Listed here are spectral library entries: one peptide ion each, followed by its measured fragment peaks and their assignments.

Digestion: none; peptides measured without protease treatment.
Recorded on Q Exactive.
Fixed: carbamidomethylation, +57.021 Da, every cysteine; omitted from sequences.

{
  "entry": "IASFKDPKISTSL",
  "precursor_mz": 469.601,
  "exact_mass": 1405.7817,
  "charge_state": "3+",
  "mz_array": [157.134,662.351,185.129,745.447,219.134,549.267,614.351,478.230,207.113,628.335,1091.574,173.129,1004.543,644.340,226.155,272.161,201.124,276.171,596.341,526.941,696.865,531.257,776.431,557.796,339.239,418.199,857.474,974.530,1073.566,1162.613,226.119,171.077,770.439,571.292,527.319,244.130,647.360,426.271,254.150,986.531,341.183,321.229,373.225,611.838,887.497,391.198,729.376,860.474,171.113,988.567,189.087,557.962,515.251,460.221,284.161,161.092,155.118,288.135,917.508,601.791,494.789,956.521,586.356,258.109,798.454,642.351,235.108,147.077,1144.603,560.954,903.492,1057.565,153.103,159.077,839.462,541.297,578.330,648.394,939.497,582.361,454.266,229.155,570.326,363.203,547.324,371.193,816.460,464.916,499.325,153.066,199.108,790.408,509.310,467.226,557.294,526.605,143.082,313.188,752.430,682.867],
  "intensity_array": [1.00,0.95,0.83,0.69,0.65,0.56,0.54,0.54,0.52,0.45,0.38,0.38,0.36,0.31,0.29,0.28,0.25,0.24,0.23,0.21,0.21,0.21,0.20,0.20,0.19,0.19,0.18,0.18,0.18,0.18,0.17,0.16,0.16,0.16,0.16,0.16,0.16,0.15,0.15,0.14,0.14,0.14,0.14,0.14,0.14,0.13,0.13,0.13,0.12,0.12,0.12,0.12,0.11,0.11,0.11,0.11,0.11,0.11,0.11,0.10,0.10,0.10,0.10,0.10,0.10,0.10,0.10,0.09,0.09,0.09,0.09,0.09,0.09,0.09,0.09,0.08,0.08,0.08,0.08,0.08,0.08,0.08,0.08,0.08,0.08,0.08,0.08,0.07,0.07,0.07,0.07,0.07,0.07,0.07,0.07,0.07,0.07,0.07,0.07,0.07],
  "ann": ["a2","b6","b2","y7","y2","","internal PKISTS","internal SFKD","","","","","","b6-18","","b3","y2-18","","","","","","","","internal PKI","","","","","","","","","","internal PKIST","","y12^2+","internal PKIS","b3-18","","internal KDP","","y7^2+","y11^2+","b8","internal FKD","","y8","","y9","","","","","","","","","","","y9^2+","","","","","","","","","","","","","","","","","y6","","","internal DPKI","","","internal SFK","b5","","","","","","","","","","","","","","",""]
}
Estimated confidence: 0.99

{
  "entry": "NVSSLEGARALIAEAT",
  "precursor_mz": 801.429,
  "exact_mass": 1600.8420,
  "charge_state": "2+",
  "mz_array": [186.124,1098.592,1211.677,214.119,1388.741,173.092,972.549,1198.645,1282.715,201.087,1183.676,1101.591,284.124,985.508,1301.713,1411.758,191.103,284.140,1269.694,397.225,493.258,169.097,782.454,373.172,272.124,911.499,1069.601,370.172,549.799,1214.674,159.092,914.469,1170.648,1254.720,141.102,1111.614,673.255,245.129,185.129,885.485,998.563,1091.468,772.398,606.341,211.144,483.256,1020.431,217.134,746.394,1024.582,227.103,853.490,982.541,1182.641,352.163,1326.744,1383.771,183.150,725.428,468.260,283.140,1536.704,270.145,630.315,385.209,1039.593,301.151,970.571,298.140,844.488,510.309,313.154,598.331,410.209,256.145,619.272,199.108,320.146,183.076,155.082,244.094,201.123,157.134,163.376],
  "intensity_array": [1.00,0.64,0.64,0.60,0.55,0.44,0.40,0.39,0.35,0.31,0.30,0.28,0.27,0.24,0.21,0.18,0.18,0.15,0.15,0.14,0.14,0.14,0.13,0.13,0.13,0.12,0.12,0.11,0.11,0.11,0.10,0.10,0.10,0.10,0.10,0.10,0.10,0.10,0.09,0.09,0.09,0.09,0.09,0.09,0.09,0.09,0.08,0.08,0.05,0.05,0.05,0.05,0.04,0.04,0.04,0.04,0.04,0.04,0.04,0.04,0.04,0.04,0.04,0.03,0.03,0.03,0.03,0.03,0.03,0.03,0.03,0.03,0.03,0.03,0.03,0.03,0.03,0.03,0.03,0.03,0.02,0.02,0.02,0.02],
  "ann": ["a2","b11","b12","b2","y14","y2-18","y10","","b13","internal AE","a12","y11","b3-17","b10","y13","b14","y2","","","","b10^2+","","","y4-18","internal AEA","","","b4-18","b11^2+","y12","","b9","","a13","","","","","internal AL","","","","","b12^2+","","b5-18","","","","","","","","","","","","","","","b3-18","","","b6","internal IAEA","","b3","","","y8","","","","","","","","y3","internal AE-18","","","internal SL","internal AL-28",""]
}
Estimated confidence: 0.99